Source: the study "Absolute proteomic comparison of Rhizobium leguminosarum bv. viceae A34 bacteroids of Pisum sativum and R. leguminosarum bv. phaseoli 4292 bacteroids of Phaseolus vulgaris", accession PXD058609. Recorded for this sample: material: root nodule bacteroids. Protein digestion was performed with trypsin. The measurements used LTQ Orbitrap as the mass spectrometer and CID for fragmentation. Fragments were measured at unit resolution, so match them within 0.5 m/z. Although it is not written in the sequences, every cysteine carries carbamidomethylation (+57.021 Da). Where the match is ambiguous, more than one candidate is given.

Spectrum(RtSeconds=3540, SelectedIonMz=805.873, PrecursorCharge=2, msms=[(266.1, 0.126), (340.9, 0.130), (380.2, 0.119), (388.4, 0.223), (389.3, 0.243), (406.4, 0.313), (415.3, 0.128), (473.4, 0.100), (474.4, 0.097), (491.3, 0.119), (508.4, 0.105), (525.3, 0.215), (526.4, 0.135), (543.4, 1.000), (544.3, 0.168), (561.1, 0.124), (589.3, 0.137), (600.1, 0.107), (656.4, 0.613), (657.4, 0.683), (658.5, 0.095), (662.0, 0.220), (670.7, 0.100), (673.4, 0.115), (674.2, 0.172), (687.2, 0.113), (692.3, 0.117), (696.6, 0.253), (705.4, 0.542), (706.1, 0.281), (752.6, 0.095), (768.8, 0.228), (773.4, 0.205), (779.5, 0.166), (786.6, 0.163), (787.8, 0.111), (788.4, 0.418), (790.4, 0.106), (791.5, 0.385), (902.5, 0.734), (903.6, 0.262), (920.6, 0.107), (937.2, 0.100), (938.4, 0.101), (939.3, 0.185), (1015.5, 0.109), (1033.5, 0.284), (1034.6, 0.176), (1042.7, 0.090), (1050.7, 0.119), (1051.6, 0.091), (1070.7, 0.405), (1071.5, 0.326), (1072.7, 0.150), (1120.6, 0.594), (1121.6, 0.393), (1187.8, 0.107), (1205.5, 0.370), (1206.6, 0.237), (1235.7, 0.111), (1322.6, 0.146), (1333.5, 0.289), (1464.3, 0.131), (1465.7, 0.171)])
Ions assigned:
m/z 406.4: y3 +QMK
m/z 543.4: y4 +H
m/z 656.4: y5 +L
m/z 902.5: y7 +VF
m/z 1033.5: y8 +M
m/z 1120.6: y9 +S
m/z 1235.7: y10 +D
m/z 1322.6: y11 +S
m/z 662.0: y11^2
m/z 705.4: y12^2 +S
m/z 491.3: b5
m/z 1205.5: b11
m/z 1333.5: b12 +Q
m/z 388.4: y3-H2O
m/z 389.3: y3-NH3
m/z 525.3: y4-H2O
m/z 692.3: b7-NH3
m/z 790.4: b8-H2O
m/z 938.4: b9-NH3
m/z 561.1: b6-NH3 or y9^2
m/z 544.3: y4 13C
m/z 903.6: y7 13C
m/z 1034.6: y8 13C
m/z 1121.6: y9 13C
m/z 1206.6: b11 13C
Assignment: SNSSDSMVFLHQMK [0.99]
Mods: none | Chemical formula: C67H107N19O23S2 | Calculated monoisotopic mass: 1609.7229 Da | Backbone bonds with an ion: 10 of 13 | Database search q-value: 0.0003 | Taxon: Rhizobium leguminosarum | Observed mass: 1609.731 Da | Order not shown by the fragments: S1-N2, V8-F9, M13-K14